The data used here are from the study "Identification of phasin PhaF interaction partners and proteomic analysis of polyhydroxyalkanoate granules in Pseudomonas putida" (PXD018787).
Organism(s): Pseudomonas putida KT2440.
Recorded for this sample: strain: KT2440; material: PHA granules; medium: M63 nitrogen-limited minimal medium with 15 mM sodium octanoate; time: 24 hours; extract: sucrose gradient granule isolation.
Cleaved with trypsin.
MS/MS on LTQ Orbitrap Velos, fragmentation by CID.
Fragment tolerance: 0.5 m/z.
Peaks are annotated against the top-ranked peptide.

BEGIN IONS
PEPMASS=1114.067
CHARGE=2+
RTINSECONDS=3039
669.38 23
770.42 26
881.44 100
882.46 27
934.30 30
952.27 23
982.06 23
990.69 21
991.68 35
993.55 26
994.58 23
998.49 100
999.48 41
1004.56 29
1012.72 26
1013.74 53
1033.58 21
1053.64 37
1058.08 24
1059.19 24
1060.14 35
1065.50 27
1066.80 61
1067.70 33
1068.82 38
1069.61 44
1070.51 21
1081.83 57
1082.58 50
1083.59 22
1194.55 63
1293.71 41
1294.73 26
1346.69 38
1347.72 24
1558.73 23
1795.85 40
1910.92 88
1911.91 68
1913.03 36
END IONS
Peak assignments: 934.30 y8, 1033.58 y9, 1346.69 y12, 1558.73 y14, 1013.74 y18++, 669.38 b6, 881.44 b8, 952.27 b9, 1065.50 b10, 1194.55 b11, 1293.71 b12, 1795.85 b17, 1910.92 b18, 1012.72 b19++, 1004.56 y18-H2O++, 882.46 b8 isotope, 1294.73 b12 isotope, 1347.72 y12 isotope, 1911.91 b18 isotope
Interpretation: SNPLTRPDALEVC(cam)GTAIDLK(cam)
Confidence: long shot
Next best: SNPLTRPDALEVC(cam)GTAID(cam)LK, long shot
Precursor neutral mass: 2226.119 Da